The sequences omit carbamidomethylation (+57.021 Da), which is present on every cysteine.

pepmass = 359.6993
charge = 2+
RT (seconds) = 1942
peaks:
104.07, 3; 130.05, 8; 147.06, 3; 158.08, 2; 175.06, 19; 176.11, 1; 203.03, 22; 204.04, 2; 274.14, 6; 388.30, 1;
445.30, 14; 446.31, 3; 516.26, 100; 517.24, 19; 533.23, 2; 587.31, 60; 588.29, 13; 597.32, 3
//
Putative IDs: {"MAAGAGIK": "very strong, 99%"}
Molecular formula: C30H55N9O9S; Calculated monoisotopic mass: 717.3843 Da; Mass error: -0.4 ppm; Matched intensity: 95%; Cleavages seen: 4 of 7; Protein: Major outer membrane protein (Bd0427, Q6MQN4); Protein positions: 313-320; Taxon: Bdellovibrio bacteriovorus; Precursor neutral mass: 717.384 Da; Order taken from the database: G4-I7
Ions assigned:
y1-NH3	130.05
y1	147.06
a2	175.06
b2	203.03
b3	274.14
y5	445.30
y5+i	446.31
y6	516.26
y6+i	517.24
y7	587.31
y7+i	588.29

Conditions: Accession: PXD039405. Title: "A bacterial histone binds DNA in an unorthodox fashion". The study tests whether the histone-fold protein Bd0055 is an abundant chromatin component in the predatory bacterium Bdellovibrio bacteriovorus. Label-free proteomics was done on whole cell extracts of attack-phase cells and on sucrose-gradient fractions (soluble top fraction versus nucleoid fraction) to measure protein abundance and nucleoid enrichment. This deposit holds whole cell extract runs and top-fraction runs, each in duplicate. Sample details: organism: Bdellovibrio bacteriovorus; material: cells; extract: sucrose gradient top fraction (soluble cytosolic proteins); method: LTQ Orbitrap Velos, CID, 120 min stepped gradient. Cleavage enzyme: trypsin. The data were collected using CID fragmentation. Expect fragment mass errors of up to 0.5 m/z.